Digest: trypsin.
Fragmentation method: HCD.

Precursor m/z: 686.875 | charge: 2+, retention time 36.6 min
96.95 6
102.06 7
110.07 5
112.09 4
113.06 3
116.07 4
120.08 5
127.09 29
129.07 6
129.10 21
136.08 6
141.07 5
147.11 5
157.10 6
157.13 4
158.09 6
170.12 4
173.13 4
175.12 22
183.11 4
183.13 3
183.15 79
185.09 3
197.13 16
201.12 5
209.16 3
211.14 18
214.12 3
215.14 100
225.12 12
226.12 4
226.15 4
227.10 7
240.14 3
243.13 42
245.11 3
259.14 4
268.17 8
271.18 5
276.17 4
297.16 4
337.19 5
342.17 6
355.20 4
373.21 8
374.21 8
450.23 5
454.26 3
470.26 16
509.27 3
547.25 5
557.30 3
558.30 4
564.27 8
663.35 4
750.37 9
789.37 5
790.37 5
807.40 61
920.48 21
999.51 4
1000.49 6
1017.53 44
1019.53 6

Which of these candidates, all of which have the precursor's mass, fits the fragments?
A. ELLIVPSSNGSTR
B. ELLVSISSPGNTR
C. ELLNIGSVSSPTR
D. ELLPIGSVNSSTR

Result: D, ELLPIGSVNSSTR.

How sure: confident
Annotated peaks:
215.14,a2
183.15,int LP-CO
807.40,y8
1017.53,y10
243.13,b2
175.12,y1
920.48,y9
211.14,int LP
225.12,b2-H2O
750.37,y7
268.17,int PIG
564.27,y5
102.06,a1
158.09,y1-NH3
1000.49,y10-NH3
547.25,y5-NH3
790.37,y8-NH3
789.37,y8-H2O
450.23,y4
355.20,int PIGS
663.35,y6
112.09,imm R-NH3
259.14,y2-NH3
999.51,y10-H2O
276.17,y2
509.27,y10²⁺
214.12,int VN
557.30,y11-NH3²⁺